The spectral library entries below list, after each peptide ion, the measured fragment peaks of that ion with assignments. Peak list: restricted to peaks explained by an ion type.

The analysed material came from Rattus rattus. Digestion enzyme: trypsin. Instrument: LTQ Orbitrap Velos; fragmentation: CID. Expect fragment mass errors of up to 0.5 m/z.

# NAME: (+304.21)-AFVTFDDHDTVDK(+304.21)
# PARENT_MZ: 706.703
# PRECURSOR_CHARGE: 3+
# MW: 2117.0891
MZ|INTENSITY|assignment
376.35|37|b1
451.40|98|y1
452.37|18|y1 iso1
509.88|19|y6++
523.32|25|b2
566.39|69|y2
594.49|8|a3
619.54|32|b8++
622.46|31|b3
623.50|10|b3 iso1
665.48|46|y3
666.48|17|y3 iso1
677.08|100|b9++
723.51|11|b4
727.60|39|b10++
749.25|14|y10++
766.55|69|y4
767.72|32|y4 iso1
825.61|18|b12-H2O++
834.60|67|b12++
872.16|23|y12++
881.55|61|y5
882.55|19|y5 iso1
985.61|54|b6
986.61|31|b6 iso1
1018.70|7|y6
1100.59|53|b7
1101.62|26|b7 iso1
1248.58|7|y8
Estimated confidence: firm, 99%